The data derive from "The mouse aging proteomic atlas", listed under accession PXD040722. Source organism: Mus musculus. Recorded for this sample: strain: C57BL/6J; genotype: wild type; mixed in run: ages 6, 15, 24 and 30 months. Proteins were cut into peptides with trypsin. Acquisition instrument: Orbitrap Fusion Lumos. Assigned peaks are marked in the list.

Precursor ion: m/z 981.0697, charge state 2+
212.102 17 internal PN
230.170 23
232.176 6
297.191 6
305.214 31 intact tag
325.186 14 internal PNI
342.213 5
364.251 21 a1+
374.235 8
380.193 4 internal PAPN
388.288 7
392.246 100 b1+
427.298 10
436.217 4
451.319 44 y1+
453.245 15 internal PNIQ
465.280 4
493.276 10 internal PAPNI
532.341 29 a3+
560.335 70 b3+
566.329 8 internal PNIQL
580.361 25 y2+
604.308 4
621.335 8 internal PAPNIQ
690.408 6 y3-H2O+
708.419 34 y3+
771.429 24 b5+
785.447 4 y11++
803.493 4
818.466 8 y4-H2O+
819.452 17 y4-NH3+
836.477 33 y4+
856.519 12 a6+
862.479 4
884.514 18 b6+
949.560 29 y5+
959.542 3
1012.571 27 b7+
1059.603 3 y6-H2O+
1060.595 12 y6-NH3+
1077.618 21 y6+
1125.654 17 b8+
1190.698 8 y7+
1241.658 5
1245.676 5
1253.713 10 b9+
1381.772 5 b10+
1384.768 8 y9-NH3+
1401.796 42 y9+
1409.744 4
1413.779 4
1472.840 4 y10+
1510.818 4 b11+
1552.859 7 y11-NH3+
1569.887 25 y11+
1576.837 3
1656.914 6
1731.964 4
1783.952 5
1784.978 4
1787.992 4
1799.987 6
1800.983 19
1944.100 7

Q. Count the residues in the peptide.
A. 12 residues.

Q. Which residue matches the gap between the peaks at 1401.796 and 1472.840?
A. The gap amounts to 71.044; the matching residue is alanine (A) at residue mass 71.037.

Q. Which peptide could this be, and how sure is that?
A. (tmtpro)-SPAPNIQLQQEK(tmtpro) (confidence 0.99)

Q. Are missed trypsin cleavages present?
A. None present.